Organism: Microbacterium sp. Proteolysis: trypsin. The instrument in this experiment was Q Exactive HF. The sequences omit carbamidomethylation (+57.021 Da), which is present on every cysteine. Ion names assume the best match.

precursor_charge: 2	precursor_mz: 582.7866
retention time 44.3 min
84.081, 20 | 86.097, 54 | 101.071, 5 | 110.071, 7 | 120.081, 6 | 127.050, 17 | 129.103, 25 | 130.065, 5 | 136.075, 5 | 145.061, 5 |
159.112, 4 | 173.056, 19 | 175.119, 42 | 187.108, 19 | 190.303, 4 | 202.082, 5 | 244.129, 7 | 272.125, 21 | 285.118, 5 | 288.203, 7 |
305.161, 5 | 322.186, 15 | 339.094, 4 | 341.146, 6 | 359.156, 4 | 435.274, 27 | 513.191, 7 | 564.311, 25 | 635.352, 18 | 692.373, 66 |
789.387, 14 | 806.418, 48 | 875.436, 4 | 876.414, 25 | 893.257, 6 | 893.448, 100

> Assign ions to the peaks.
86.097: imm L/I
120.081: imm F
145.061: a2
159.112: int. VS-CO
173.056: b2
175.119: y1
187.108: int. VS
202.082: int. SN
244.129: a3
272.125: b3
305.161: y2-NH3
322.186: y2
341.146: b4-H2O
359.156: b4
435.274: y3
513.191: b6-NH3
564.311: y4
635.352: y5
692.373: y6
789.387: y7-NH3
806.418: y7
875.436: y8-H2O
876.414: y8-NH3
893.448: y8

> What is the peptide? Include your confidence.
GDVSNGAELFR
Certainty: 99%